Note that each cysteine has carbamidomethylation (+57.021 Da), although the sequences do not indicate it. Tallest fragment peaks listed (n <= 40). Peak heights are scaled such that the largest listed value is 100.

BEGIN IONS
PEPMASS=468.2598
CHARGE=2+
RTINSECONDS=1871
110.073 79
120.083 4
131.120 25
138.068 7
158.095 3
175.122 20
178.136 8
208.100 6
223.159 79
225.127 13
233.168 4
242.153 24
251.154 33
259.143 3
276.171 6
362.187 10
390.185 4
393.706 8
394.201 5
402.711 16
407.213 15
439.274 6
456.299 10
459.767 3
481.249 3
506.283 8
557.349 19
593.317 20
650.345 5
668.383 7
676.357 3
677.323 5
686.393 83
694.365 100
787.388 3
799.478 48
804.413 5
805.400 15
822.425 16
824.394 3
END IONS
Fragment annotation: [(175.122, "y1"), (276.171, "y2"), (407.213, "y3"), (506.283, "y4"), (593.317, "y5"), (694.365, "y6"), (822.425, "y7"), (242.153, "b2"), (158.095, "y1-NH3"), (259.143, "y2-NH3"), (390.185, "y3-NH3"), (676.357, "y6-H2O"), (804.413, "y7-H2O"), (805.400, "y7-NH3"), (402.711, "y7-H2O++"), (225.127, "b2-NH3")]
Rank 1: IQTSVMTR [almost certain, 99%]
Modifications: none | Elemental formula: C38H70N12O13S | Theoretical neutral mass: 934.4906 Da | Backbone bonds with an ion: 7 of 7 | Protein match: Probable septum site-determining protein MinC (minC, A0A291KD65) | Protein's organism: Brochothrix thermosphacta | Neutral mass: 934.505 Da | Order taken from the database: none
Further peaks fit a co-eluting peptide: HIETPLAR/2 at m/z 468.77, with b2 251.154, y4 456.299, b4 481.249, y5 557.349, y6 686.393, y7 799.478

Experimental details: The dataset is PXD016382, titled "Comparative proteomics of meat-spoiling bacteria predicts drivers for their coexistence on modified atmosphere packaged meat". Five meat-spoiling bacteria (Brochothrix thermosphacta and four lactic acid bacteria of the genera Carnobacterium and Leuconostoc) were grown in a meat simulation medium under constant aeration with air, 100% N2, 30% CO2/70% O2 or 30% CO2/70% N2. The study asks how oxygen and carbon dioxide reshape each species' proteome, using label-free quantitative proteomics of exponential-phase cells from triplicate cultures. Recorded for this sample: material: bacterial cells; medium: meat simulation medium; time: exponential growth phase. The proteins had been digested by trypsin. Precursors were fragmented using HCD; instrument: Q Exactive HF-X.